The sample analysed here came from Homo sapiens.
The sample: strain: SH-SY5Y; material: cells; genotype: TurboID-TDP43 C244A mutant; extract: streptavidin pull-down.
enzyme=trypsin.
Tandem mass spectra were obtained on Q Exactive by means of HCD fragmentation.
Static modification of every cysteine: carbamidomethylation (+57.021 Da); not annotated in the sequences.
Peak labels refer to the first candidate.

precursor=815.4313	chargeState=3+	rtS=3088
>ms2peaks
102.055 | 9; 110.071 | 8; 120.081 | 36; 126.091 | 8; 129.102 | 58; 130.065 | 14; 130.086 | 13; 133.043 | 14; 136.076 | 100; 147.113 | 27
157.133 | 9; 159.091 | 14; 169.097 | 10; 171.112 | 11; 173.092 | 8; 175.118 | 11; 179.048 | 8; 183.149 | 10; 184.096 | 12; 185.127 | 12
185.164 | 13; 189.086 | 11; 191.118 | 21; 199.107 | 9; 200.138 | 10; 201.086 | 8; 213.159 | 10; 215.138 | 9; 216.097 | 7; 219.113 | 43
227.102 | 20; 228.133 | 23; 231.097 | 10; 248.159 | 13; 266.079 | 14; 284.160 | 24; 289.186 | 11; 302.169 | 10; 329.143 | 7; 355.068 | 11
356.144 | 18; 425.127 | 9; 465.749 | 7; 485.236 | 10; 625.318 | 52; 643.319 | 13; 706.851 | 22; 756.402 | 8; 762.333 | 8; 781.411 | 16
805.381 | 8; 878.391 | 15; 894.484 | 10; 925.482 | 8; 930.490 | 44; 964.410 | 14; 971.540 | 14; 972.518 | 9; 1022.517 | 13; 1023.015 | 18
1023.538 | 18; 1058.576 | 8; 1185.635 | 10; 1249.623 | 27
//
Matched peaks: y1 at 147.113 | y3 at 289.186 | y10 at 930.490 | y10++ at 465.749 | y11 at 1058.576 | y17++ at 925.482 | y19++ at 1022.517 | b2 at 189.086 | b3 at 302.169 | y1-H2O at 129.102 | y1-NH3 at 130.086 | y2-H2O at 200.138 | b3-H2O at 284.160 | H immonium at 110.071 | F immonium at 120.081 | y19++ isotope at 1023.015
Hits:
- STLVGHDTFTK(succ)VKPSAASIDAAK (very low)
Neutral mass: 2443.272 Da